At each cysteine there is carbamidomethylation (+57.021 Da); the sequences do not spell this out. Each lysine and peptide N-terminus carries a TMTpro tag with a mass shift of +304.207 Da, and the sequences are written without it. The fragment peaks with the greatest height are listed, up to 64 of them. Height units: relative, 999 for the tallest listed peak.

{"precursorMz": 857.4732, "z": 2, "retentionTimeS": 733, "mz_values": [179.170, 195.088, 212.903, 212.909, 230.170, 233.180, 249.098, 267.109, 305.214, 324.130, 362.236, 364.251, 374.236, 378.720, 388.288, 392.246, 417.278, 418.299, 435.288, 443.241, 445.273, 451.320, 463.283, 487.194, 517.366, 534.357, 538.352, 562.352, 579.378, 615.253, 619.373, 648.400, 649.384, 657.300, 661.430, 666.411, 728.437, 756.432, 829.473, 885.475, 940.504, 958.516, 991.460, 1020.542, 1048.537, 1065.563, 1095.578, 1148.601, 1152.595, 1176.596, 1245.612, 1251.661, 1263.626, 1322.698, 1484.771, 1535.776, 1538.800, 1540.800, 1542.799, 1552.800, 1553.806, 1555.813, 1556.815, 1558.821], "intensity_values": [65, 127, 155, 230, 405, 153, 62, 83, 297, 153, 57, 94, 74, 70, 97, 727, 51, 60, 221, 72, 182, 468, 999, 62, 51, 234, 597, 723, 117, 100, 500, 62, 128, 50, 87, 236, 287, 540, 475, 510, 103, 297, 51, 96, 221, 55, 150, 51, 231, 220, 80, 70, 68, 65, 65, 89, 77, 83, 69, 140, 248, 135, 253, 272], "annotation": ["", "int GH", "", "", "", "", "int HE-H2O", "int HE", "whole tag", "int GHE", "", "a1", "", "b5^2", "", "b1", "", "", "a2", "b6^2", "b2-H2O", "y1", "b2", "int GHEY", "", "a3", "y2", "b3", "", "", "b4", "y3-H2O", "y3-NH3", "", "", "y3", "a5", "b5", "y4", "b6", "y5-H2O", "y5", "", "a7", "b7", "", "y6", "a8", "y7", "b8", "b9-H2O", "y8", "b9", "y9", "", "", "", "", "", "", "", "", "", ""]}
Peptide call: SAVGHEYQSK, 0.99
Formula: C63[13C]14H122N16[15N]4O23
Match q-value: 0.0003
Observed mass: 1712.932 Da
Stretches of unproven order: none

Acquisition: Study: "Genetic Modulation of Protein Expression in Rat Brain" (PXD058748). Sample species: Rattus norvegicus. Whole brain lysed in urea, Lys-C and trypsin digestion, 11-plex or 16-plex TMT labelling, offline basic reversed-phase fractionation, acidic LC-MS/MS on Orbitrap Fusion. The sample: material: whole brain. The proteins were cleaved with trypsin. Spectra were acquired by HCD fragmentation; the instrument was Orbitrap Fusion.